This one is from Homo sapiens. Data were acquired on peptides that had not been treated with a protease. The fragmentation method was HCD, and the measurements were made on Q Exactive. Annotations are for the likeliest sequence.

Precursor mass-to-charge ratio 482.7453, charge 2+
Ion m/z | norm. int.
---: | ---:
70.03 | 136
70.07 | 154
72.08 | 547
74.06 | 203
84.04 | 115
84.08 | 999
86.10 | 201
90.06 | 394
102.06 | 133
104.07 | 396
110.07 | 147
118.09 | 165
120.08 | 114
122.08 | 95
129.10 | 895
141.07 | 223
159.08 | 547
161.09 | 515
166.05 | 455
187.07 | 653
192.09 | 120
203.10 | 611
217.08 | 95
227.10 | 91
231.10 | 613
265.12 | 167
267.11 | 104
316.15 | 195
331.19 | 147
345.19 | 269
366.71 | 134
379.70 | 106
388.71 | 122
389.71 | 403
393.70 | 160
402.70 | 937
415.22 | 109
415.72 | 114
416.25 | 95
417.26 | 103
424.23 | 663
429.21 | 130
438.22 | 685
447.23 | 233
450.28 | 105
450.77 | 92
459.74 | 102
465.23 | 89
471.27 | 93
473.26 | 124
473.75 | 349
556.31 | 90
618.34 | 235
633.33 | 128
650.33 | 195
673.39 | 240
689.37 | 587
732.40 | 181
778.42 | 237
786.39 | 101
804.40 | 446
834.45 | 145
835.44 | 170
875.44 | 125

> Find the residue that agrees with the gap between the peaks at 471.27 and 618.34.
The step is 147.07; phenylalanine (F) has residue mass 147.07 and matches it.

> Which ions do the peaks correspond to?
90.06 -> y1 +A, 161.09 -> y2 +A, 650.33 -> y6, 778.42 -> y7 +K, 389.71 -> y7^2, 187.07 -> b2 +GE, 471.27 -> b4 +KR, 618.34 -> b5 +F, 689.37 -> b6 +A, 345.19 -> b6^2, 804.40 -> b7 +D, 402.70 -> b7^2, 875.44 -> b8 +A, 438.22 -> b8^2, 786.39 -> b7-H2O, 393.70 -> b7-H2O^2, 429.21 -> b8-H2O^2, 159.08 -> a2, 84.04 -> immonium E-H2O, 84.08 -> immonium K-NH3, 102.06 -> immonium E, 120.08 -> immonium F

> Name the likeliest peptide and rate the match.
GEKRFADAA
ID confidence: firm, 99%

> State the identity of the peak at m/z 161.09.
m/z 161.09 represents y2, namely the last 2 residues (AA), charge 1+.

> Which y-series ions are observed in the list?
y1, y2, y6 and y7.

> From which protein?
Nuclear pore complex protein Nup85 (NUP85, Q9BW27), residues 549 to 557.

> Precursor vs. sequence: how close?
Against the calculated m/z of 482.7460, the error is -1.4 ppm.